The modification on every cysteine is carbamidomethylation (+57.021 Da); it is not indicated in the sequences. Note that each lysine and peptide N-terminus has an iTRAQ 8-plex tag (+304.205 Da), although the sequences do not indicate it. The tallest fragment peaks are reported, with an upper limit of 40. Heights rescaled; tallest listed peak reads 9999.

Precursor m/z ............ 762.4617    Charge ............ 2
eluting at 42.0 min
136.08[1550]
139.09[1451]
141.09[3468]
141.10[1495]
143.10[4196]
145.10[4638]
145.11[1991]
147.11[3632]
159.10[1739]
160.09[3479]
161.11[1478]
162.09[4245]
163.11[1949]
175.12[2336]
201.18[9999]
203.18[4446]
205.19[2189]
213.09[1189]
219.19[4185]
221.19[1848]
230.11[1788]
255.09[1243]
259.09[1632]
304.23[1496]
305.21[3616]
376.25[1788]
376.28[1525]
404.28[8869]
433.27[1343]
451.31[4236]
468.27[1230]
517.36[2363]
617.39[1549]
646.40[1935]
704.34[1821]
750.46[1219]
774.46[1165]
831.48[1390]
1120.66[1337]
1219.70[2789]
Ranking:
* VLEQGLEK (confident, 99%)
PTMs: only the fixed ones; Elemental formula: C54[13C]14H118N16[15N]2O20; Monoisotopic mass: 1522.9180 Da; Share of listed intensity explained: 26%; Backbone bonds with an ion: 6 of 7; Source protein: Olfactomedin-like protein 1 (OLFML1, Q6UWY5); Protein positions: 41-48; Taxon: Homo sapiens; Neutral mass: 1522.909 Da
Fragment annotation: b1 at 404.28 | y1 at 451.31 | whole tag at 305.21 | b2 at 517.36 | b3 at 646.40 | a1 at 376.28 | b5 at 831.48 | y7 at 1120.66 | y4 at 750.46 | b4 at 774.46

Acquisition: Sample species: Homo sapiens. Experimental condition: material: uterosacral ligament connective tissue. Cleaved with trypsin. Instrument = Q Exactive.